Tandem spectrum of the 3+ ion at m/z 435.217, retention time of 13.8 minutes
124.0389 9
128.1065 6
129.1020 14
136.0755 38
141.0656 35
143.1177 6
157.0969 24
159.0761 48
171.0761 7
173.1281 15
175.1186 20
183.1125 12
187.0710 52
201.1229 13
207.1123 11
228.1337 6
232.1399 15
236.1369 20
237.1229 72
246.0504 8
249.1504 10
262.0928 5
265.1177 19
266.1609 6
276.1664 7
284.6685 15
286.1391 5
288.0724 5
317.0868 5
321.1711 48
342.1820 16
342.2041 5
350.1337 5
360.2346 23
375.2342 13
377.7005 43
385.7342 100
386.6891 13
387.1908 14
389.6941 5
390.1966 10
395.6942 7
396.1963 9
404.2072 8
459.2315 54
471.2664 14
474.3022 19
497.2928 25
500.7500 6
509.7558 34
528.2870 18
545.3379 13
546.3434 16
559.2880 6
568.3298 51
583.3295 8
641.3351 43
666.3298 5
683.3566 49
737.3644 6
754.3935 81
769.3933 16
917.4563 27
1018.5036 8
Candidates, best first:
1. GEVTYADAHKGR (confidence 0.99)
Protein: Serine/arginine-rich splicing factor 4 (SRSF4, Q08170); Protein positions: 128-139; Protein's organism: Homo sapiens; Precursor neutral mass: 1302.629 Da; Order not shown by the fragments: G1-E2
Peak labels:
| m/z | ion |
|---|---|
| 754.3935 | y7 |
| 237.1229 | int TY-CO |
| 459.2315 | y8^2+ |
| 187.0710 | b2 |
| 568.3298 | y5 |
| 683.3566 | y6 |
| 159.0761 | a2 |
| 377.7005 | y7^2+ |
| 136.0755 | immonium Y |
| 509.7558 | y9^2+ |
| 917.4563 | y8 |
| 497.2928 | y4 |
| 360.2346 | y3 |
| 175.1186 | y1 |
| 265.1177 | int TY |
| 342.1820 | y6^2+ |
| 284.6685 | y5^2+ |
| 173.1281 | int VT-CO |
| 232.1399 | y2 |
| 387.1908 | b4 |
| 201.1229 | int VT |
| 183.1125 | int VT-H2O |
| 249.1504 | y4^2+ |
| 1018.5036 | y9 |
| 500.7500 | y9-H2O^2+ |
| 559.2880 | y10^2+ |
| 266.1609 | int HK |
| 737.3644 | y7-NH3 |
| 350.1337 | int YAD |
| 286.1391 | b3 |
| 666.3298 | y6-NH3 |

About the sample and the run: Source species: Homo sapiens. Recorded for this sample: clinical group: histologically normal; time: fetal; material: gut; extract: basic reversed-phase peptide fractionation; method: basic reversed-phase fractionation, LTQ Orbitrap Elite; fraction: 09. Which fragmentation method? HCD.